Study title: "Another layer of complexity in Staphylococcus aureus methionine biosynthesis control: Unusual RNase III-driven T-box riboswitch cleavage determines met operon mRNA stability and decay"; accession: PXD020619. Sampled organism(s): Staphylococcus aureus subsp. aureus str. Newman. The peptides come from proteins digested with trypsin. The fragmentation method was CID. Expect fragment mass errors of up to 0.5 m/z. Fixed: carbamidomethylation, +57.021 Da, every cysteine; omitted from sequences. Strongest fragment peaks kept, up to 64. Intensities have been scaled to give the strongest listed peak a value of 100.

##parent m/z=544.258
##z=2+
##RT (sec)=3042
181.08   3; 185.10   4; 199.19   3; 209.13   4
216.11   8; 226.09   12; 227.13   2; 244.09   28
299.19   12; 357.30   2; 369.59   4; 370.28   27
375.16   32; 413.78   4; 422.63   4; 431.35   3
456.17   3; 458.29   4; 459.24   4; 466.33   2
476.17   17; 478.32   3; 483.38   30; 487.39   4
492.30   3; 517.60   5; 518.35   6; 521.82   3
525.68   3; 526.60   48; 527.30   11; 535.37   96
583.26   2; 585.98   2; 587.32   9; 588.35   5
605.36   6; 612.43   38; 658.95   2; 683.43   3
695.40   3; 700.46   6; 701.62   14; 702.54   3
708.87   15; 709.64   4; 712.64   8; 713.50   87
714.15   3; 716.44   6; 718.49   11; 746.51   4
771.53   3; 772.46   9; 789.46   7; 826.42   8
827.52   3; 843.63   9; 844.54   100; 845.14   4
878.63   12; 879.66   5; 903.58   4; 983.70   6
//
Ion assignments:
ion	m/z
y2 +NR[+10.0083]	299.19
y3 +A	370.28
y4 +L	483.38
y5 +E	612.43
y6 +T	713.50
y7 +M	844.54
b2 +NE	244.09
b3 +M	375.16
b4 +T	476.17
b5 +E	605.36
b6 +L	718.49
b7 +A	789.46
b8 +N	903.58
y4-NH3	466.33
y6-H2O	695.40
y7-H2O	826.42
b2-H2O	226.09
b4-H2O	458.29
b5-H2O	587.32
b6-H2O	700.46
b7-NH3	772.46
a2	216.11
precursor-H2O²⁺	535.37
Peptide matches:
- NEMTELANR[+10.0083], 99%
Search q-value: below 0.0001 | Observed mass: 1086.501 Da